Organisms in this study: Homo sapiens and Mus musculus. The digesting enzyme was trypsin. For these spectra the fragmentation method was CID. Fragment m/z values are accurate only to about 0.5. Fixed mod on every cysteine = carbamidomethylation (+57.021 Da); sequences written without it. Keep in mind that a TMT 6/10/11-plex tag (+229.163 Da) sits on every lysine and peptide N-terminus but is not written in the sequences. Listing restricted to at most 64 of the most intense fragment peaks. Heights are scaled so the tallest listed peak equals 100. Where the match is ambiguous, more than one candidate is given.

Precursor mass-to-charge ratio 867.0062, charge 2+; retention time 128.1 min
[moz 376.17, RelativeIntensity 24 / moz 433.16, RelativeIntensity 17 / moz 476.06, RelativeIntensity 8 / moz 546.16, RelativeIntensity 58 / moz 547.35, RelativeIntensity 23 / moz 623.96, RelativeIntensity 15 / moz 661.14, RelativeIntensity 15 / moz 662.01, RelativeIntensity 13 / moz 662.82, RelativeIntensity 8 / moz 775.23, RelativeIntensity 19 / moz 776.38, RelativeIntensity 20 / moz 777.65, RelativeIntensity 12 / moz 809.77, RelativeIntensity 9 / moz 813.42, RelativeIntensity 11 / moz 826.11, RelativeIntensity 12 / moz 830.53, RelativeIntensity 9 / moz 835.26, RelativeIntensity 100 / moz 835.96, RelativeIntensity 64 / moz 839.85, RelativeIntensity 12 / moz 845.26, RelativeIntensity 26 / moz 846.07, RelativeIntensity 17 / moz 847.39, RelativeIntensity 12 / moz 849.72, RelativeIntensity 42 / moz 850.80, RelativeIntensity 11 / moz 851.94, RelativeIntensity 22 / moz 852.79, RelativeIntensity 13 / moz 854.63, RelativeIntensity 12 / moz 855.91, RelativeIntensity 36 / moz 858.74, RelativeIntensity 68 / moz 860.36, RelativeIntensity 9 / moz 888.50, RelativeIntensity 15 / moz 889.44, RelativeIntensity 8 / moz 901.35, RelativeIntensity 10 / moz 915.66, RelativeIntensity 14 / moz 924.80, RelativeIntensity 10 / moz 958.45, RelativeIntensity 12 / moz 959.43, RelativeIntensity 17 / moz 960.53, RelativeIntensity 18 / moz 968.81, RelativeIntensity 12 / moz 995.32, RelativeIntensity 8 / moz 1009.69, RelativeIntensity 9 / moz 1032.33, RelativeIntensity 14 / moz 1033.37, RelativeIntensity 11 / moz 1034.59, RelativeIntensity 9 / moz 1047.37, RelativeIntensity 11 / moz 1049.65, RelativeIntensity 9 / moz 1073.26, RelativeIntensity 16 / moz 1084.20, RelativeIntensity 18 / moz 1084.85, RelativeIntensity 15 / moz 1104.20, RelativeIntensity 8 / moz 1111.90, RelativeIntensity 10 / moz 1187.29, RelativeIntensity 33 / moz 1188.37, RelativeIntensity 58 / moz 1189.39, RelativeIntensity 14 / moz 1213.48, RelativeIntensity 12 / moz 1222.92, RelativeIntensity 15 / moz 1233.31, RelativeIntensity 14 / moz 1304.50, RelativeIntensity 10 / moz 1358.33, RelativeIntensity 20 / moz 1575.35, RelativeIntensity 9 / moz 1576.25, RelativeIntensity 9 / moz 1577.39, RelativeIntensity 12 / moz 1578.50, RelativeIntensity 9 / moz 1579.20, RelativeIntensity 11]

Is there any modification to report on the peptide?
No, none to report.

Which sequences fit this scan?
SLACNIALDAVK
Probability correct: 98%

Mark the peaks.
y1 (376.17), y3 (546.16), y3 13C (547.35), b4 or y4 (661.14), b5 (775.23), y6 (845.26), y6 13C (846.07), prec-NH3^2 (858.74), y7 (958.45), b7 (959.43), b9 (1187.29)

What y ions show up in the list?
y1, y3, y6 and y7.

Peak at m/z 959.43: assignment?
The signal at m/z 959.43 corresponds to b7, namely the first 7 residues (SLACNIA), charge 1+.